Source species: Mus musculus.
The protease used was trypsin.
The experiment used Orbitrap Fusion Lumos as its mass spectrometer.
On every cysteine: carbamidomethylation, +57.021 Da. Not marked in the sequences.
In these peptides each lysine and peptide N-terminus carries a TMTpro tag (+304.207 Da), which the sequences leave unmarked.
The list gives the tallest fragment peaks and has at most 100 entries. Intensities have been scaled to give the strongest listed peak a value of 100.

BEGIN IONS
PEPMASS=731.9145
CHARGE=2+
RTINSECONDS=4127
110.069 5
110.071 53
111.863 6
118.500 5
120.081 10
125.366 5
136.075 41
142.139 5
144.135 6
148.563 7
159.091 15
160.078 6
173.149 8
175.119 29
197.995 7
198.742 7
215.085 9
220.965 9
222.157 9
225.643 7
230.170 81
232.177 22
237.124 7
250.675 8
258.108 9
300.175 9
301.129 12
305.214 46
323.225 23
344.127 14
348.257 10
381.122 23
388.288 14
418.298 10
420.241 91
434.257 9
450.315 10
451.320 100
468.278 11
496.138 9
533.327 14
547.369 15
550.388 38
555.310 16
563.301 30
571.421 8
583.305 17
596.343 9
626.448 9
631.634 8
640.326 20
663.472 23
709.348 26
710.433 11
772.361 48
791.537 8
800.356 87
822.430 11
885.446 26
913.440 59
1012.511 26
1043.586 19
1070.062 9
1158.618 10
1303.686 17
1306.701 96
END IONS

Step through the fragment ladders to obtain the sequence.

The precursor at m/z 731.9145, charge 2+, has a neutral mass of 1461.814 Da.

y ladder, starting at 19.018 for water plus a proton, read from the C-terminus:
y1 451.320: +432.302 = K(+304.21)
y2 550.388: +99.068 = V
y3 663.472: +113.084 = L/I
y ion 1043.586: +380.114 = a gap of unknown composition
The last y ion falls 419.24 short of MH+, which corresponds to D with the terminal +304.21

b series, N-terminal end first, starting from the mass of a proton (1.007):
b1 420.241: +419.234 = D with the terminal +304.21
b2 583.305: +163.064 = Y
b3 640.326: +57.021 = G
b4 800.356: +160.030 = C(+57.02)
b5 913.440: +113.084 = L/I
b6 1012.511: +99.071 = V
Interval from the last b ion to the full peptide (MH+ less H2O): 432.30 = K(+304.21)

Peptide matched to the spectrum: DYGCIVK, computed mass 1461.815 Da. Telling L from I takes more than these masses.

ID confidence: near certain, 99%
Peak identities:
imm. Y 136.075
tag ion 305.214
int. YGC 381.122
b1+ 420.241
y1+ 451.320
y2+ 550.388
a2+ 555.310
b2+ 583.305
b3+ 640.326
y3+ 663.472
a4+ 772.361
b4+ 800.356
a5+ 885.446
b5+ 913.440
b6+ 1012.511
y6+ 1043.586